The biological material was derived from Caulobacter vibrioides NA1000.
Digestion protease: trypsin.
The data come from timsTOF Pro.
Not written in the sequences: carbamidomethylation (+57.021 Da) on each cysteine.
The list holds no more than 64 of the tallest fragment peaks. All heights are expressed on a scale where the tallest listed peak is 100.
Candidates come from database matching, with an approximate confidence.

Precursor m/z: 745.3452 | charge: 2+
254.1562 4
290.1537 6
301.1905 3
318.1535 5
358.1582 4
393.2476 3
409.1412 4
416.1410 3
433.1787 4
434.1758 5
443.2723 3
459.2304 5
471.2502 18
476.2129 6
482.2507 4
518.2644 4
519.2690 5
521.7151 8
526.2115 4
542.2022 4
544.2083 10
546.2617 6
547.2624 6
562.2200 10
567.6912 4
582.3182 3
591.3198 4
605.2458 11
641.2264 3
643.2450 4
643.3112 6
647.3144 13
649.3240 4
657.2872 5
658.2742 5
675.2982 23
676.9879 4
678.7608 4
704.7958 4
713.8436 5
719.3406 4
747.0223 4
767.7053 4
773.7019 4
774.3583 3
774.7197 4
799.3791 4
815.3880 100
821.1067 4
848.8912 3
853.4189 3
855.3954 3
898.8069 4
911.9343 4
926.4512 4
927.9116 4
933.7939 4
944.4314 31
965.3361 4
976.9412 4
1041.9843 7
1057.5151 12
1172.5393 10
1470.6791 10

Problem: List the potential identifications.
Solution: GM(+15.99)LDLEPLEDGER
Estimated confidence: 99%

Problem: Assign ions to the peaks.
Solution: 815.3880 y7, 944.4314 y8, 675.2982 b6, 1057.5151 y9, 605.2458 y5, 1172.5393 y10, 546.2617 b5, 643.3112 y11++, 290.1537 a3, 476.2129 y4, 657.2872 b6-H2O, 318.1535 b3, 433.1787 b4, 518.2644 a5, 358.1582 internal-DLE

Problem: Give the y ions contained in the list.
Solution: y4, y5, y7, y8, y9, y10 and y11.

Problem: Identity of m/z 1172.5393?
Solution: m/z 1172.5393 is y10: the last 10 residues (DLEPLEDGER), charge 1+.

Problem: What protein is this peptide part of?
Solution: 3-hydroxyacyl CoA dehydrogenase (CCNA_00123, A0A0H3C4J0), residues 133 to 145.

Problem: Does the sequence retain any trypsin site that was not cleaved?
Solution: None were missed.